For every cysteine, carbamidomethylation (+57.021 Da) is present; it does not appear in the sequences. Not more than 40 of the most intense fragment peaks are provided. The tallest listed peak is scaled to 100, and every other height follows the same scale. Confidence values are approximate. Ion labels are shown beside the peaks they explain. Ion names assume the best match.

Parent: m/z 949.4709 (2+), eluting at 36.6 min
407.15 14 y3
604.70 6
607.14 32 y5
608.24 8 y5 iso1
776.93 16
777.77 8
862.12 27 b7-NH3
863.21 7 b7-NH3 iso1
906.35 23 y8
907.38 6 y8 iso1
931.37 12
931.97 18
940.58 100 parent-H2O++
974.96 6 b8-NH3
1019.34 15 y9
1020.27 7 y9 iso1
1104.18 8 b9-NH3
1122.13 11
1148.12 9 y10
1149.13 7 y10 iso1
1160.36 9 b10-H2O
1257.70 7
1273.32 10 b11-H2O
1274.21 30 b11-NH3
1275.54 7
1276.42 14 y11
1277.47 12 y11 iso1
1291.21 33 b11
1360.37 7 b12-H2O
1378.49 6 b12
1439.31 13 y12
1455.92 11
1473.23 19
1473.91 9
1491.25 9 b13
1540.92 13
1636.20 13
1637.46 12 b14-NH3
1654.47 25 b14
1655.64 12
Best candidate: QNDTYQEIEGISIYPK
Estimated confidence: firm
Modified residues: none
Monoisotopic mass: 1896.9105 Da
Error: +8.8 ppm
Explained intensity: 74%
Protein's organism: Trichococcus patagoniensis
Residues whose order the peaks leave open: Q1-T4, E9-I11, P15-K16

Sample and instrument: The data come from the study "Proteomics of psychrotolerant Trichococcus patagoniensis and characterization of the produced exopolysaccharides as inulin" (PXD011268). The sample comes from Trichococcus patagoniensis. Conditions of this sample: strain: DSM 18806T; material: cells; treatment: growth at 30 °C; extract: French press lysate, in-gel tryptic digest; fraction: gel slice c. Proteins were digested with trypsin. Instrument: LTQ Orbitrap; fragmentation: CID. Fragment m/z values are accurate only to about 0.5.